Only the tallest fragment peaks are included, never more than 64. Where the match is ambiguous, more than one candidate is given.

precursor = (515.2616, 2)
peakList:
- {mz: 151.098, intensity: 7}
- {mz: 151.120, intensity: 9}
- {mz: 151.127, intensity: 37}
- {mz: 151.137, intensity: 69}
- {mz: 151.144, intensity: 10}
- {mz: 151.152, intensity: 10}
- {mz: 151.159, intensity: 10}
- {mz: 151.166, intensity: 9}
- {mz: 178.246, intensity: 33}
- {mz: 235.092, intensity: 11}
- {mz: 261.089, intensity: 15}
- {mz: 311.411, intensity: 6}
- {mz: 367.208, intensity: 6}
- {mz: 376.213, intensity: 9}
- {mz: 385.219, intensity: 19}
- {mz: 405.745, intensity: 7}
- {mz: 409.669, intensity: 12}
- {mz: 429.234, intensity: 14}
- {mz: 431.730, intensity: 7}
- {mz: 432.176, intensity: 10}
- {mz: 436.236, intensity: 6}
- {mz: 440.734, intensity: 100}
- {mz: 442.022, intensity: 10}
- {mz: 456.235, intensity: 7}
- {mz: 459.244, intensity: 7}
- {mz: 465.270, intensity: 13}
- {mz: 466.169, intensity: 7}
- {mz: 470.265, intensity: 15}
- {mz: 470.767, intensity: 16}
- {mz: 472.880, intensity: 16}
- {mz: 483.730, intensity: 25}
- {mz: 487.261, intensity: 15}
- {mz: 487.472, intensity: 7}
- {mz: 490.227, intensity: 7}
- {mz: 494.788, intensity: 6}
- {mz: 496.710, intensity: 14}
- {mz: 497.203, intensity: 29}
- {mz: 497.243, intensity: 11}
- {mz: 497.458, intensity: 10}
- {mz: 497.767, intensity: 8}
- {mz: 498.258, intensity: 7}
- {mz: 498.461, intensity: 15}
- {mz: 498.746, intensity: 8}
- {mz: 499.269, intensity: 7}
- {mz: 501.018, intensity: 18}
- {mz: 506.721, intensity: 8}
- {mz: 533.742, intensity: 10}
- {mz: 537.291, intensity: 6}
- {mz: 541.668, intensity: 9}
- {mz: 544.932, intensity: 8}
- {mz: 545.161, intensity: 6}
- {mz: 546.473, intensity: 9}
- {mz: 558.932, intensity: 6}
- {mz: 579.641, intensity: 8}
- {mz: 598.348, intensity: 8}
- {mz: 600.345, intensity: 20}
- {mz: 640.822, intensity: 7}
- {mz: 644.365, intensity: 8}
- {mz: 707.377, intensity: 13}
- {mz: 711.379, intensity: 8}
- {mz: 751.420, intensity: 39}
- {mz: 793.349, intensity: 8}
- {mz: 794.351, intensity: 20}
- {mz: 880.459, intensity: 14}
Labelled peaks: 261.089 [y2-H2O]; 367.208 [b7-H2O^2]; 376.213 [b7^2]; 431.730 [b8-H2O^2]; 436.236 [b4]; 440.734 [b8^2]; 537.291 [b5]; 751.420 [b7]; 880.459 [b8]
Proposed peptide: HRAATTIEM
P(correct): 95%
PTMs: none
Elemental formula: C42H72N14O14S
Calculated monoisotopic mass: 1028.5073 Da
Error: +1.3 ppm
Source protein: Peptidylprolyl isomerase domain and WD repeat-containing protein 1 (PPWD1, Q96BP3)
Species: Homo sapiens

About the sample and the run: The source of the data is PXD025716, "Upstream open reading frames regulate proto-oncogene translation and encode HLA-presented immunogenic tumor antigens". The sample under study is from Homo sapiens. Recorded for this sample: material: CD34-enriched hematopoietic progenitor cells from mobilized blood; clinical group: benign (no hematological malignancy); extract: HLA class I peptides (W6/32 immunoaffinity); method: nano-LC-MS/MS, Orbitrap Fusion Lumos, CID, positive. Protease treatment was omitted before the peptides were measured. Ions fragmented via CID.